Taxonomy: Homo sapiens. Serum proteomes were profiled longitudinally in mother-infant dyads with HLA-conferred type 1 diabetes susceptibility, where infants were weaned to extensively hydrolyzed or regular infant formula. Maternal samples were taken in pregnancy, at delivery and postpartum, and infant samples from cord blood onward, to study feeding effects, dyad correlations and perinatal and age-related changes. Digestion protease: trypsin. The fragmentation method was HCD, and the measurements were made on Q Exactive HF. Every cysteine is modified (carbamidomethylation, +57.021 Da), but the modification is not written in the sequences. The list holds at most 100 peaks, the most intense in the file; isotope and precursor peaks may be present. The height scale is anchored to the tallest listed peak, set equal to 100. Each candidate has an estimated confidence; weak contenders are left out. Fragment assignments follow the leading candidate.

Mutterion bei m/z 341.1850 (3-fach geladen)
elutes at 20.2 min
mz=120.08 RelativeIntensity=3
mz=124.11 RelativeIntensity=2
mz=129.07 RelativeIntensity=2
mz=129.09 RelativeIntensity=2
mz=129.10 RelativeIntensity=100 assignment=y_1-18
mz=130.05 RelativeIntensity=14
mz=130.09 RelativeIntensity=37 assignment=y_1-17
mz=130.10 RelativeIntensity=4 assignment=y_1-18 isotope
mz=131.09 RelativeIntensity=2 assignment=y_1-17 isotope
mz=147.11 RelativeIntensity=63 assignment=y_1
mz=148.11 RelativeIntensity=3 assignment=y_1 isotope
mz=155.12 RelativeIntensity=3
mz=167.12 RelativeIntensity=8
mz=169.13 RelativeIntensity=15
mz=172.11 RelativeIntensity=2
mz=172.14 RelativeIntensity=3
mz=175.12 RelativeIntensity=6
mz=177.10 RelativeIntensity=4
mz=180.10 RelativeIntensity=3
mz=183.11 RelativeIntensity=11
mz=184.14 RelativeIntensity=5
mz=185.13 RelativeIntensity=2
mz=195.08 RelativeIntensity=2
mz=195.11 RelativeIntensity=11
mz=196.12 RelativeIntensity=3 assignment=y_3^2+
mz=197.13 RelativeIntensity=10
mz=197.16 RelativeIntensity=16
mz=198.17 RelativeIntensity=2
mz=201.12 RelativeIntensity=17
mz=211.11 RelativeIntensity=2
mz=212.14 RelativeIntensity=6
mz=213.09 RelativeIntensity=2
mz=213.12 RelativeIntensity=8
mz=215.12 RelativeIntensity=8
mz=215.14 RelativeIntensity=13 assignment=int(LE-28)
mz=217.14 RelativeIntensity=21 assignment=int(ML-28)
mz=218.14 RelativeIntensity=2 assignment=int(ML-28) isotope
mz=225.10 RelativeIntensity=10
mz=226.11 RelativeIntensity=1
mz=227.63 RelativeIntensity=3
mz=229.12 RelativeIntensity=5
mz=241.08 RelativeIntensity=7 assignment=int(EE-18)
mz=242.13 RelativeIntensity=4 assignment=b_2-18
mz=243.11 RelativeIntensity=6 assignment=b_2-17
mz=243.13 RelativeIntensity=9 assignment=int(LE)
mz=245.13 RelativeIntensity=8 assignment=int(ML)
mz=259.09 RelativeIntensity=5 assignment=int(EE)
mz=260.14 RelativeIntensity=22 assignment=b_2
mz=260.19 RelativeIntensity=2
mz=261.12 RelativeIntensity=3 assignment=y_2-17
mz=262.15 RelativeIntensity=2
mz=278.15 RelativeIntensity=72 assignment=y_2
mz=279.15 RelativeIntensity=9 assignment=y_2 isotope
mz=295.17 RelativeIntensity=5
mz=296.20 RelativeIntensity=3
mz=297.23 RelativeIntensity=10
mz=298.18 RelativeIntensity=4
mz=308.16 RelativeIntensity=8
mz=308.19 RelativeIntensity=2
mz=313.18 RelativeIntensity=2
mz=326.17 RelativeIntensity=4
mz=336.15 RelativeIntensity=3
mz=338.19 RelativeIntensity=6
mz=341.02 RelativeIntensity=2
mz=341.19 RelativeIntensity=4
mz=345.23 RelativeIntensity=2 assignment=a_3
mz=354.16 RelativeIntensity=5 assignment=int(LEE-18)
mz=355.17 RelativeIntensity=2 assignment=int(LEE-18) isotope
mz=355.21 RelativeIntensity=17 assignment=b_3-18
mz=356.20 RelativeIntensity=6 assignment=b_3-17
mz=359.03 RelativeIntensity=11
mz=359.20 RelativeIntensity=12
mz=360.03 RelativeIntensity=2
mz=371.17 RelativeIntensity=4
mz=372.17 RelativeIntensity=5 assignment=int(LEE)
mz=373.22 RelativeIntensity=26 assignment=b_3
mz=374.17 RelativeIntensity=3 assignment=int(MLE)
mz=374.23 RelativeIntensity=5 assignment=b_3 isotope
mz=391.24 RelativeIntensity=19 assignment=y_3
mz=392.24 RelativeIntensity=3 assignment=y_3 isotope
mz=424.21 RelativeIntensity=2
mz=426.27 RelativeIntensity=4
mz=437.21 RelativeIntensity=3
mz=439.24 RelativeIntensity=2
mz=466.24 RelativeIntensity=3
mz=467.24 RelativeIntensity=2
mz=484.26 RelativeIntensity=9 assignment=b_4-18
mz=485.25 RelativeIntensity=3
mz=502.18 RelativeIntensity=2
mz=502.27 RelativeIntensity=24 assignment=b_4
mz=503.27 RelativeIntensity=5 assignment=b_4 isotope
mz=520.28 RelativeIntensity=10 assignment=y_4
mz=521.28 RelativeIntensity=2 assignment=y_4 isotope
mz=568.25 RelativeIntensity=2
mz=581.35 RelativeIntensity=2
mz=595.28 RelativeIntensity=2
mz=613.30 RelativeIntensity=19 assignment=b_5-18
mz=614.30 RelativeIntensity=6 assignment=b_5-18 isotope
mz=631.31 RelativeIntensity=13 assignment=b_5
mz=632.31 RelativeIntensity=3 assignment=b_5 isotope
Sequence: KMLEEIMK 99%
Modified residues: none; Molecular formula: C44H80N10O13S2; Calculated mass: 1020.5348 Da; Precursor error: -1.6 ppm; Explained intensity: 66%; Backbone bonds with an ion: 6 of 7; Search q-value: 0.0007; From protein: Fibrinogen gamma chain (FGG, P02679); Position in protein: 114-121; Species: Homo sapiens; Observed mass: 1020.533 Da; Order not fixed by the main ion series: K1-M2